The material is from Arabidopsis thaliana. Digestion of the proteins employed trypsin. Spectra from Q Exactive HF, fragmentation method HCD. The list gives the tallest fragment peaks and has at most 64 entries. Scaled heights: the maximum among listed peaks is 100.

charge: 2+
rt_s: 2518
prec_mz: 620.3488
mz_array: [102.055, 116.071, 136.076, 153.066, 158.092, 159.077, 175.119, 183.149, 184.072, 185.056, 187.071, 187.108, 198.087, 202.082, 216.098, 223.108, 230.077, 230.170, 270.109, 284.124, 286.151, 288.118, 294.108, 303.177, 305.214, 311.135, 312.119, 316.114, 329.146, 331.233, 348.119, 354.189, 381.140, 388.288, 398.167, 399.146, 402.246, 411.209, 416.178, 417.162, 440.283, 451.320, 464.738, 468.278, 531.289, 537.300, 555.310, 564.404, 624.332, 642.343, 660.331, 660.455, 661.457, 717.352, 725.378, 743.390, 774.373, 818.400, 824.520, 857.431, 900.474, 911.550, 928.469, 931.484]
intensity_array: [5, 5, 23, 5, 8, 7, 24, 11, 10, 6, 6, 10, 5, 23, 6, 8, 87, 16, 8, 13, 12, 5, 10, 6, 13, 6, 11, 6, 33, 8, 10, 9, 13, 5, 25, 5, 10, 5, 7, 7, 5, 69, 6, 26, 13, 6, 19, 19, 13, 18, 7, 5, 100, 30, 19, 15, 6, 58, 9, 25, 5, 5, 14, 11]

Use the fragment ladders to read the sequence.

The precursor ion at m/z 620.3488 carries charge 2+, so its neutral mass is 1238.683 Da.

We read the y series from the C-terminus, starting from water plus a proton (19.018):
y1 451.320: +432.302 = K(+304.21)
y2 564.404: +113.084 = L/I
y3 661.457: +97.053 = P
y4 824.520: +163.063 = Y
y5 911.550: +87.030 = S
MH+ minus the last y ion: 328.14 = a stretch of undetermined residues

The b-ion series, read from the N-terminus, with a start of 1.007 (one proton):
b2 230.077: +229.070 = a gap, perhaps D + N
b3 329.146: +99.069 = V
b4 416.178: +87.032 = S

These singly charged ions give only part of the sequence: [229.070]VSYPLK[TMTpro]. I and L are not distinguished.

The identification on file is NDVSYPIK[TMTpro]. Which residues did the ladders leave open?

229.070 Da is ND, whose residues add up to 229.070.
Total: 1238.683 Da calculated, 1238.683 Da from the precursor.

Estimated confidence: near certain, 99%
Peak annotations:
136.076  immonium Y
187.108  int(VS)
202.082  a2
230.077  b2
305.214  cleaved tag
311.135  b3-H2O
312.119  b3-NH3
329.146  b3
398.167  b4-H2O
399.146  b4-NH3
416.178  b4
451.320  y1
564.404  y2
661.457  y3
824.520  y4
911.550  y5